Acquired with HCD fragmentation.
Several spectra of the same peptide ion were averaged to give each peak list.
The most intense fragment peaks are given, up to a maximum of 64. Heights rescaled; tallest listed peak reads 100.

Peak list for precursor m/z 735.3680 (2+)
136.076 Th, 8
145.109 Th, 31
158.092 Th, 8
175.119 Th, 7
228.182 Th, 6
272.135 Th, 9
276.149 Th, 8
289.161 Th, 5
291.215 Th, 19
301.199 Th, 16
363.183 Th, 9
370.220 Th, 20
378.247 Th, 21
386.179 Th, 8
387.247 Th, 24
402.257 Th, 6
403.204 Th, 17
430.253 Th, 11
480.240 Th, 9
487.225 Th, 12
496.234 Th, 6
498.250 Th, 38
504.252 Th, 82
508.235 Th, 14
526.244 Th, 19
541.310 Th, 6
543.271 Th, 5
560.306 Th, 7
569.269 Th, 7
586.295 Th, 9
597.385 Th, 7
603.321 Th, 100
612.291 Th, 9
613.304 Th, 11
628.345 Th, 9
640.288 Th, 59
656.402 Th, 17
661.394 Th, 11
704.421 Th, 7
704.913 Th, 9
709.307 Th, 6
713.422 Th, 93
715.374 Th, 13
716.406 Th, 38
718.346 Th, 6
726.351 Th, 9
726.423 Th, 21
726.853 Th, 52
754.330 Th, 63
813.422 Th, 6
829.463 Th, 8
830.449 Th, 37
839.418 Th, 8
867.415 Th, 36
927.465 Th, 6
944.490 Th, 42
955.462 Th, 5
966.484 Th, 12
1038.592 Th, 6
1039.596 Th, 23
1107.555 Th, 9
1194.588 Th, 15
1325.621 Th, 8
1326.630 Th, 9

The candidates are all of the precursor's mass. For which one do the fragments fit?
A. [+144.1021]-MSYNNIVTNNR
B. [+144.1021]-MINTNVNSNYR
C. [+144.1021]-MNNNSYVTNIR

A: [+144.1021]-MSYNNIVTNNR. Match counts for b and y ions: 17 for A, 4 for B and 6 for C.

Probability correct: 0.99
Labelled peaks: immonium Y 136.08, intact tag 145.11, y(1)-NH3 158.09, y(1) 175.12, y(2)-NH3 272.14, b(1) 276.15, y(2) 289.16, b(2) 363.18, y(3)-NH3 386.18, y(3) 403.20, y(4)-NH3 487.23, a(3) 498.25, y(4) 504.25, b(3)-H2O 508.24, b(3) 526.24, y(5)-NH3 586.30, y(5) 603.32, a(4) 612.29, b(4) 640.29, y(6) 716.41, precursor-NH3^2+ 726.85, b(5) 754.33, y(7)-NH3 813.42, y(7) 830.45, a(6) 839.42, b(6) 867.42, y(8)-NH3 927.47, y(8) 944.49, b(7) 966.48, y(9) 1107.56, y(10) 1194.59